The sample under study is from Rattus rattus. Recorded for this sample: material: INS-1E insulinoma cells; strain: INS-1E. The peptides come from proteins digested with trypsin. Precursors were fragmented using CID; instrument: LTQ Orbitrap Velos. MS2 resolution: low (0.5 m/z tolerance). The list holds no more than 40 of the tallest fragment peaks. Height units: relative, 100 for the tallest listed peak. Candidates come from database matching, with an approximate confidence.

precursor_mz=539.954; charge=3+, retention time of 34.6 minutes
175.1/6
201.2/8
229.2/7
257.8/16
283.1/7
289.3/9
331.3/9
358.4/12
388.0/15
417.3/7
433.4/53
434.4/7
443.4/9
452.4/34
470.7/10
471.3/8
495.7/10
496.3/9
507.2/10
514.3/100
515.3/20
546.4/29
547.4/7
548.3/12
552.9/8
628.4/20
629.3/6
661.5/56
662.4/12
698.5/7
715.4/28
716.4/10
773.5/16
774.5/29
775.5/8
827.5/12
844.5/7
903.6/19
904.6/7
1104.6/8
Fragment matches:
mz,ion
175.1,y1+
289.3,y2+
417.3,y3+
514.3,y4+
257.8,y4++
628.4,y5+
715.4,y6+
358.4,y6++
844.5,y7+
433.4,b1+
546.4,b2+
661.5,b3+
331.3,b3++
774.5,b4+
388.0,b4++
903.6,b5+
452.4,b5++
495.7,b6++
1104.6,b7+
552.9,b7++
698.5,y6-NH3+
827.5,y7-NH3+
443.4,b5-H2O++
434.4,b1+ 13C
515.3,y4+ 13C
547.4,b2+ 13C
629.3,y5+ 13C
662.4,b3+ 13C
716.4,y6+ 13C
775.5,b4+ 13C
904.6,b5+ 13C
Proposed sequence: [iTRAQ8plex]-QIDLESNPQNR - 99%
PTMs: an iTRAQ 8-plex tag on the N-terminus
Chemical formula: C60[13C]7H112N21[15N]O24
Bond coverage: 10 of 10
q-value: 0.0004